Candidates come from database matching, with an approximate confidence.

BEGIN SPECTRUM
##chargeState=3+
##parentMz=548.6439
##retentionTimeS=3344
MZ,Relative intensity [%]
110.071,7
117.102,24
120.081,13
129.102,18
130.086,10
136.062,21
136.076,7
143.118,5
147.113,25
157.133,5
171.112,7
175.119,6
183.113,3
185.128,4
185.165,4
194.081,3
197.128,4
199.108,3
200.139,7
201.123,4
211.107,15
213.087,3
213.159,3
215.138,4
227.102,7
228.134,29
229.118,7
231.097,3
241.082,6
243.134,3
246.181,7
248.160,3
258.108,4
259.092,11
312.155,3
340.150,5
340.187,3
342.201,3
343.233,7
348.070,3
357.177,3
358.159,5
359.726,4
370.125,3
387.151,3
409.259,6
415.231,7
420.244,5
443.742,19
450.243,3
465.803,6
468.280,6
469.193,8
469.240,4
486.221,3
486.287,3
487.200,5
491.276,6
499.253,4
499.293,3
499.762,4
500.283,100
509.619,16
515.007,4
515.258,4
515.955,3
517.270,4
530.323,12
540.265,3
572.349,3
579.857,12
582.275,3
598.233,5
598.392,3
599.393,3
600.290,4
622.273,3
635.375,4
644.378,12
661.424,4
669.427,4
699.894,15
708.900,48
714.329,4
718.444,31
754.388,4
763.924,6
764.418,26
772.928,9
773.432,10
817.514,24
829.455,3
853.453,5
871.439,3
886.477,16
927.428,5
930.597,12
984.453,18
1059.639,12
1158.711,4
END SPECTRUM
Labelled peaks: 129.102 (y1-H2O), 130.086 (y1-NH3), 143.118 (int GI-CO), 147.113 (y1), 171.112 (int GI), 185.165 (int IV-CO), 200.139 (a2), 201.123 (int EV-CO), 211.107 (b2-NH3), 213.159 (int IV), 215.138 (int EI-CO), 228.134 (b2), 229.118 (int EV), 231.097 (int EE-CO), 241.082 (int EE-H2O), 243.134 (int EI), 248.160 (y2), 258.108 (int QE), 259.092 (int EE), 340.150 (b3-NH3), 342.201 (int VEI), 357.177 (b3), 358.159 (int EEV), 359.726 (y7 2+), 387.151 (int QEE), 409.259 (y8 2+), 420.244 (y4), 465.803 (y9 2+), 469.193 (b4-NH3), 486.221 (b4), 487.200 (int EEVE), 530.323 (y10 2+), 579.857 (y11 2+), 635.375 (y12-H2O 2+), 644.378 (y12 2+), 661.424 (y6), 699.894 (y13-H2O 2+), 708.900 (y13 2+), 714.329 (b6), 718.444 (y7), 763.924 (y14-H2O 2+), 764.418 (y14-NH3 2+), 772.928 (y14 2+), 773.432 (y14 2+ iso1), 817.514 (y8), 930.597 (y9), 1059.639 (y10), 1158.711 (y11)
Peptide call: VQEEVEIVGIKATTK (near certain, 99%)
Molecular formula: C72H126N18O25 | Theoretical neutral mass: 1642.9142 Da | Precursor error: -2.6 ppm | Cleavages seen: 12 of 14 | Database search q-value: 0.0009 | Species: Pseudomonas aeruginosa

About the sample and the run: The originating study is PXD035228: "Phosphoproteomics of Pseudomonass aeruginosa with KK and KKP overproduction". Organism(s): Pseudomonas aeruginosa PAO1. Conditions of this sample: strain: PAO1; genotype: overexpression of pfkA-pfkB-pfpC (KKP) from pHERD20T; treatment: L-arabinose induction; medium: LB with ampicillin. Cleavage enzyme: trypsin. Peptides were fragmented with HCD and the spectra were recorded on Q Exactive HF.